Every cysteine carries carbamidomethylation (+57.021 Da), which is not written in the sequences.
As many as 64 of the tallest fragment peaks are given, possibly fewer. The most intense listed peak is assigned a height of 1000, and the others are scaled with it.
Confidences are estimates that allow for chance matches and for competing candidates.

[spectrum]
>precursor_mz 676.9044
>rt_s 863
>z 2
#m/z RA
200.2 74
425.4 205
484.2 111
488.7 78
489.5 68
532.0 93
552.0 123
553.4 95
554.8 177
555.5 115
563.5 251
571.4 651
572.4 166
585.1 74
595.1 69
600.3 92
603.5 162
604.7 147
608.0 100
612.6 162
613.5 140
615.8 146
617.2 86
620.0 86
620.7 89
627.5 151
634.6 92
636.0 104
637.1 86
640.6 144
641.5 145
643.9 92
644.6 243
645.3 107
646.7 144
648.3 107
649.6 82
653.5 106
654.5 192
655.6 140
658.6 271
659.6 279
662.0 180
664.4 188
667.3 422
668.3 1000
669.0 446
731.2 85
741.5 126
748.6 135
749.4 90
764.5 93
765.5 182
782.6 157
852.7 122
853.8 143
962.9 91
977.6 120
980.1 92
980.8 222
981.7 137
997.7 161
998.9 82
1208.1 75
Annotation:
y5+	571.4
y7+	741.5
y9+	997.7
y10++	563.5
y11++	620.0
b4+	484.2
b5+	612.6
b7+	782.6
y5-H2O+	553.4
b7-H2O+	764.5
b7-NH3+	765.5
a2+	200.2
p-H2O++	668.3
y5+ iso1	572.4
y9+ iso1	998.9
Rank 1: NLKQQGIPQAKK (confident)
Calculated monoisotopic mass: 1351.7936 Da
Intensity explained: 33%
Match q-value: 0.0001
Precursor neutral mass: 1351.794 Da
Stretches of unproven order: G6-I7, P8-K12

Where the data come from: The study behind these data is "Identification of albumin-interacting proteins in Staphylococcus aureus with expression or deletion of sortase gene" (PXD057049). Source species: Staphylococcus aureus. Enzyme: trypsin. Mass spectrometer LTQ Orbitrap Elite, fragmentation CID. Fragment tolerance: 0.5 m/z.